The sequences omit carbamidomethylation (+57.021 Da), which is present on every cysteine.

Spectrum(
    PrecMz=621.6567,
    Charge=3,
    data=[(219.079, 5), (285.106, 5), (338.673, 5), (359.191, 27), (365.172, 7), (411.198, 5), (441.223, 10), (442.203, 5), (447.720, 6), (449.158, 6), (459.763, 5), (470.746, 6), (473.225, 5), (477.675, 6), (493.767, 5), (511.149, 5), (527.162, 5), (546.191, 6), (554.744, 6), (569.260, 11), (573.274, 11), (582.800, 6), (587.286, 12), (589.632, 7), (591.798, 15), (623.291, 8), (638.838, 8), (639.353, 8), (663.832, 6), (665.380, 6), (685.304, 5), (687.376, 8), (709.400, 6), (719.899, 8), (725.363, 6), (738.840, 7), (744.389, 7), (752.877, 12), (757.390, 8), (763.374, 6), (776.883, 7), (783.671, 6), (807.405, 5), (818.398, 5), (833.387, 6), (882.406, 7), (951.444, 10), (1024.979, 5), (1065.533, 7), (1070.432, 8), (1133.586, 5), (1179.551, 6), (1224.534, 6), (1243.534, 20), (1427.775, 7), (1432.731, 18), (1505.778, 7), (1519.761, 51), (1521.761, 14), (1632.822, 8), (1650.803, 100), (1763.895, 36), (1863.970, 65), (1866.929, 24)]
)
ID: VLMSHLGRPDGIPMPDK (99%)
Modified residues: none
Elemental formula: C81H135N23O23S2
Monoisotopic mass: 1861.9543 Da
Mass error: -3.2 ppm
Bonds covered: 9 of 16
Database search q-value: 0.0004
Source protein: Phosphoglycerate kinase 2 (Pgk2, P09041)
Taxon: Mus musculus
Neutral mass: 1861.948 Da
Cleavage: one end was not made by the enzyme
Order not fixed by the main ion series: H5-L6, G7-D10, G11-I12, P15-K17
Annotated peaks:
219.079 int. MS
359.191 y3
582.800 y11-H2O++
587.286 y5
591.798 y11++
638.838 b12++
687.376 b13++
757.390 y7
1432.731 y13
1519.761 y14
1650.803 y15
1763.895 y16

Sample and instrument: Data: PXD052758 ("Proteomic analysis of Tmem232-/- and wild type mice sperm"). The origin of the sample is Mus musculus. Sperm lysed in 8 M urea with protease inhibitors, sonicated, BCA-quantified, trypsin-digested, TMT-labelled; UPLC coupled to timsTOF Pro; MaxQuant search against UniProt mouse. Experimental condition: material: sperm from caudal epididymis; time: 8 weeks old; multiplexed genotypes: Tmem232 knockout and wild type. The enzyme used for digestion was trypsin. Instrument: timsTOF Pro. Processing: isotope clusters collapsed and converted to charge 1; other peaks left as measured.